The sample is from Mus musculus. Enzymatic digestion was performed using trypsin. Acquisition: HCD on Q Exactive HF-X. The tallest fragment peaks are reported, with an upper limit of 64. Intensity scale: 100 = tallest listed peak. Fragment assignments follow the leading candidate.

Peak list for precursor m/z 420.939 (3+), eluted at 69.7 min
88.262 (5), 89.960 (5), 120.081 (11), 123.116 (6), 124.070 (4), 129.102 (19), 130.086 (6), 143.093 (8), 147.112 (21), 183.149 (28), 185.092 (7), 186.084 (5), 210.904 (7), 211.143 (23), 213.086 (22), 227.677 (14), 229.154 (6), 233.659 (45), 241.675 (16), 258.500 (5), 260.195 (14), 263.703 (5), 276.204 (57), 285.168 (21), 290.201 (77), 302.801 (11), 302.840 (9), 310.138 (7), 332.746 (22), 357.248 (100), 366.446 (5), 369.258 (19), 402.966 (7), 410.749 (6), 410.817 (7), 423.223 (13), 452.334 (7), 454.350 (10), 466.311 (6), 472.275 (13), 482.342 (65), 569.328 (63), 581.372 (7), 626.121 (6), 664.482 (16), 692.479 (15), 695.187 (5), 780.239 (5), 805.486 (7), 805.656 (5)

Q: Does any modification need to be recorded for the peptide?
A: Negative.

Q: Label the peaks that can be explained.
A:
147.112 → y1
260.195 → y2
357.248 → y3
472.275 → y4
569.328 → y5
285.168 → y5++
581.372 → y10++
369.258 → b3
482.342 → b4
241.675 → b4++
290.201 → b5++
692.479 → b6
129.102 → y1-H2O
130.086 → y1-NH3
454.350 → a4
664.482 → a6
183.149 → internal-LP-CO
185.092 → internal-PD-CO
211.143 → internal-LP
213.086 → internal-PD
310.138 → internal-PDP
423.223 → internal-PLPD

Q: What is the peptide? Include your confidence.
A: VLRLPLPDPLK (prob. 99%)